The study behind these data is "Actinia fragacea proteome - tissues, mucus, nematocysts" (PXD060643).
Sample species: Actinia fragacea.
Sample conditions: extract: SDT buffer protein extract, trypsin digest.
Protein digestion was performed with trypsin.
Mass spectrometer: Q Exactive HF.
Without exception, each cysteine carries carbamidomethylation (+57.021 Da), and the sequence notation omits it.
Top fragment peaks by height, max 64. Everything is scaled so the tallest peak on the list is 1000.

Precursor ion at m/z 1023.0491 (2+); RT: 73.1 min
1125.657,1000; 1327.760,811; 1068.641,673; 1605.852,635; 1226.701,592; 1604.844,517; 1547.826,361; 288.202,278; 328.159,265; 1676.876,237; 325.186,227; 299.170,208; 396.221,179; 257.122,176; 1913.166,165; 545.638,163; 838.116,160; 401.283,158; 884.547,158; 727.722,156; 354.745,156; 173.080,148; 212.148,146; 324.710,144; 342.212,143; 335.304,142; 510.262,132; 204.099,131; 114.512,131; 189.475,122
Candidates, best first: {"ALGGAAGGYTTGPSELIQILR": 0.90}
Mods: none | Elemental formula: C90H149N25O29 | Calculated monoisotopic mass: 2044.0953 Da | Matched intensity: 65% | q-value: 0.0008 | Source protein: 2-amino-3-ketobutyrate coenzyme A ligase, mitochondrial (LOC116306389, A0A6P8J2K4) | Residues: 269-289 | Residues whose order the peaks leave open: A1-G4, G8-Y9, P13-S14, E15-Q18, L20-R21
Fragment ions: 288.20 y2, 401.28 y3, 884.55 y7, 1068.64 y9, 1125.66 y10, 1226.70 y11, 1327.76 y12, 1547.83 y14, 1604.84 y15, 299.17 b4, 257.12 int. GGAA, 1605.85 y15 isotope